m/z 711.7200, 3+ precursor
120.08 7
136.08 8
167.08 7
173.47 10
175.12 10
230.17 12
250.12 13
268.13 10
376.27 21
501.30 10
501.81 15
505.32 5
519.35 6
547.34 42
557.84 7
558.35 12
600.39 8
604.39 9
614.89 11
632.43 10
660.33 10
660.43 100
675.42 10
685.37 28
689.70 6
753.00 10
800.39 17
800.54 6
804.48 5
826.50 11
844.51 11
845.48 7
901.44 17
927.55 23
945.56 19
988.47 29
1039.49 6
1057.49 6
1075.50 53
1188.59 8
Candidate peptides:
1. (+229.16)-LGFLPSTLSSTDSFYLR - 99%
Modifications: a TMT 6/10/11-plex tag on the N-terminus
Chemical formula: C96[13C]4H154N21[15N]O29
Monoisotopic mass: 2132.1357 Da
Bonds covered: 10 of 16
Matched peaks:
660.43  b4+
1075.50  y9+
547.34  b3+
988.47  y8+
685.37  y5+
927.55  b7-H2O+
945.56  b7+
901.44  y7+
800.39  y6+
230.17  cleaved tag
826.50  b6-H2O+
844.51  b6+
175.12  y1+
632.43  a4+
1188.59  y10+
136.08  imm Y
120.08  imm F
519.35  a3+
1057.49  y9-H2O+

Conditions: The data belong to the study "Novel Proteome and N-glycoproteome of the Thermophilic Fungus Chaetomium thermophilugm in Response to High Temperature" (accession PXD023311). Material from Thermochaetoides thermophila was analysed. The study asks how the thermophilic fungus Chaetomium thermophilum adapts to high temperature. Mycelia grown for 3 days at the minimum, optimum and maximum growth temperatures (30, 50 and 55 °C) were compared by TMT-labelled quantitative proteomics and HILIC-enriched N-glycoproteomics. Conditions of this sample: strain: CGMCC 3.17990; material: mycelium; medium: CCM medium; time: 3 days growth; temperature: 30, 50 and 55 °C mixed in one TMT set; fraction: 12. The peptides come from proteins digested with trypsin. Note that the data were acquired on Q Exactive Plus with HCD fragmentation.